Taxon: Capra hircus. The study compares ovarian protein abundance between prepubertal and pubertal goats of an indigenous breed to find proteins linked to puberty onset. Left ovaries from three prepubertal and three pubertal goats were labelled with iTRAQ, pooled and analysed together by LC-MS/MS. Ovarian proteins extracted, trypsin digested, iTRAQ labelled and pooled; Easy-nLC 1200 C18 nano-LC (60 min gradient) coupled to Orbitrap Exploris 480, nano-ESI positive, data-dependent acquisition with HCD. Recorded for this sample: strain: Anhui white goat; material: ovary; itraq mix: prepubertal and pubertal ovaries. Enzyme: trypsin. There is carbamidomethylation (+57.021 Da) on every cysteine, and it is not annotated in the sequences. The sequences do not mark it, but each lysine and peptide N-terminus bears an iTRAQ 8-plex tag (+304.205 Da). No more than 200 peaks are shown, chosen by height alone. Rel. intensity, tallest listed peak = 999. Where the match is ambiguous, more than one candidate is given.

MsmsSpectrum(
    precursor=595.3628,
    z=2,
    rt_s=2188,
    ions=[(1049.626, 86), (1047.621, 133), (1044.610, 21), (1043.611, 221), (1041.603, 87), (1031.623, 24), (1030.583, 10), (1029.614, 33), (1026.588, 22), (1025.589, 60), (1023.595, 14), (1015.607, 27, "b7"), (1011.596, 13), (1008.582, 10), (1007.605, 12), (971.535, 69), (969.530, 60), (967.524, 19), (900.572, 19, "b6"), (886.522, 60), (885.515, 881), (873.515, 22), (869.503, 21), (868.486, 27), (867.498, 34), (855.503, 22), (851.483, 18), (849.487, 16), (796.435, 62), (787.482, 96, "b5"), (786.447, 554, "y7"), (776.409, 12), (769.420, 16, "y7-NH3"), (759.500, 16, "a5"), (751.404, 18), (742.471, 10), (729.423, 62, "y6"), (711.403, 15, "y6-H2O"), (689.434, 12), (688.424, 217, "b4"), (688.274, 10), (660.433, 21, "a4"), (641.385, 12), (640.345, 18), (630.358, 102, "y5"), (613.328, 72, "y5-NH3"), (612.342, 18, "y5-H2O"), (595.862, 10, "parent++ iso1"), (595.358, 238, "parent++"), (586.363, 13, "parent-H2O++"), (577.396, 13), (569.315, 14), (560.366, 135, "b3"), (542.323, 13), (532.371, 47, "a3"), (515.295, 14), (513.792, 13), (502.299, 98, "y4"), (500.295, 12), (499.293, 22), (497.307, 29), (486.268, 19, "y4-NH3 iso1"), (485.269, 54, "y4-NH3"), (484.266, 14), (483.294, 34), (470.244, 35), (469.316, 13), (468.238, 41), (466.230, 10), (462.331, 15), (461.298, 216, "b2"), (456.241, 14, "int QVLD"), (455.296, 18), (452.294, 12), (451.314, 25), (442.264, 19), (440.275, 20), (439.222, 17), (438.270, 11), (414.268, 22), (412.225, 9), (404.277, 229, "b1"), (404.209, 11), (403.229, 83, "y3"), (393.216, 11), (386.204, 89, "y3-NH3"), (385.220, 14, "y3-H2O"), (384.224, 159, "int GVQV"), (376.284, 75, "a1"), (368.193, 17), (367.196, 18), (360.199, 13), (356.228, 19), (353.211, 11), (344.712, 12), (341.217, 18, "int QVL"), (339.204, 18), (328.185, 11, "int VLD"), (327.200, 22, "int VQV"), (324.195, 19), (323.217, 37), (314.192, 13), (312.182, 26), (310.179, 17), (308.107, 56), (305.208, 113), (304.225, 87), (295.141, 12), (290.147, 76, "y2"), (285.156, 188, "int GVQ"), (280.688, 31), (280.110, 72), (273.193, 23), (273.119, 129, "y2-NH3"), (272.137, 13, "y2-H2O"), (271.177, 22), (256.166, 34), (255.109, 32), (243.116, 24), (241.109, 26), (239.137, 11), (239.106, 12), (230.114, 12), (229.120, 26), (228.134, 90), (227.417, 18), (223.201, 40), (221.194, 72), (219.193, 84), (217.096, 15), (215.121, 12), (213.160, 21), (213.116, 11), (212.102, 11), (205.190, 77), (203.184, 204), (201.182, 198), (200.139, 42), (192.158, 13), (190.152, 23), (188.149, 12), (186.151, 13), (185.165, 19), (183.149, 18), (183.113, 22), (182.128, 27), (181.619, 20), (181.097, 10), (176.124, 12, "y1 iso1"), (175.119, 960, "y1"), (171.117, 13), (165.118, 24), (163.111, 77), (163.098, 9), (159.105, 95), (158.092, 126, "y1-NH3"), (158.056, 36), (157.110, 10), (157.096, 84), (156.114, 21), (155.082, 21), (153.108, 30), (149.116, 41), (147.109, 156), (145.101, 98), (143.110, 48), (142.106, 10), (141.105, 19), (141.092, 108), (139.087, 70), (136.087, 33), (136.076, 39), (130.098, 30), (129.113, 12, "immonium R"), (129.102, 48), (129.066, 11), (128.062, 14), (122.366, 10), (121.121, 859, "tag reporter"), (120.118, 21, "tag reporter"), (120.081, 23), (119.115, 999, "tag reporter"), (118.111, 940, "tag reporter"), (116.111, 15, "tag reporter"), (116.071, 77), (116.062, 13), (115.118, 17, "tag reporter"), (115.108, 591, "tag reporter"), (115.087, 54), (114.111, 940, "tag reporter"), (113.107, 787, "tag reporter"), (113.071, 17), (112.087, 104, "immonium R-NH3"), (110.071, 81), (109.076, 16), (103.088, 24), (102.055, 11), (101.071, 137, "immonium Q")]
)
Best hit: VGVQVLDR
P(correct): 0.99
Other candidates: nothing close
Modified residues: only the fixed ones
Chemical formula: C45[13C]7H92N15[15N]O15
Error: -1.9 ppm
Share of listed intensity explained: 62%
Order taken from the database: none